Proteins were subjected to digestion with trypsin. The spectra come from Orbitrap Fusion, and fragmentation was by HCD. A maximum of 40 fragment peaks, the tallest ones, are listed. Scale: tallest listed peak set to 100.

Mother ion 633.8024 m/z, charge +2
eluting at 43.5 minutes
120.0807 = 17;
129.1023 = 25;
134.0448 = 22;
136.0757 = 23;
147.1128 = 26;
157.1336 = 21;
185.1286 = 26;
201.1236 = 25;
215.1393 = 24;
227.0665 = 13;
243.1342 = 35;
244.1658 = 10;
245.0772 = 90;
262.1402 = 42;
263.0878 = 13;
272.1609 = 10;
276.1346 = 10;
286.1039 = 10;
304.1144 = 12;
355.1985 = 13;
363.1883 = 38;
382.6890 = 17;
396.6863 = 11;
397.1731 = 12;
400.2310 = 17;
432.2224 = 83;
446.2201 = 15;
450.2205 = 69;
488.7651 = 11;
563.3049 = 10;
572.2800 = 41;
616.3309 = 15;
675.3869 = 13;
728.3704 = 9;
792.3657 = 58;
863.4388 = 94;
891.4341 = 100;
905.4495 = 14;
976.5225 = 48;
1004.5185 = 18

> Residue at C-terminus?
The residue is aspartate (D).

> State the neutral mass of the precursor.
Evaluating 2 × (m/z − 1.00728) gives 1265.590 Da.

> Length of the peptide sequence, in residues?
It has 11 residues.

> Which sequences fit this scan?
RKDGDYGVIED (confidence 99%)

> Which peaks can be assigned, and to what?
134.04 y1; 136.08 Y immonium; 245.08 y2-H2O; 263.09 y2; 396.69 b7^2+; 400.23 b3; 446.22 b8^2+; 572.28 b5; 792.37 b7; 863.44 a8; 891.43 b8; 976.52 a9; 1004.52 b9

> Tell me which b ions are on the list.
b3, b5, b7, b8 and b9.

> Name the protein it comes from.
Ribosome hibernation promoting factor (raiA, D5RD85), residues 171 to 181.

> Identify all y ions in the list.
y1 and y2.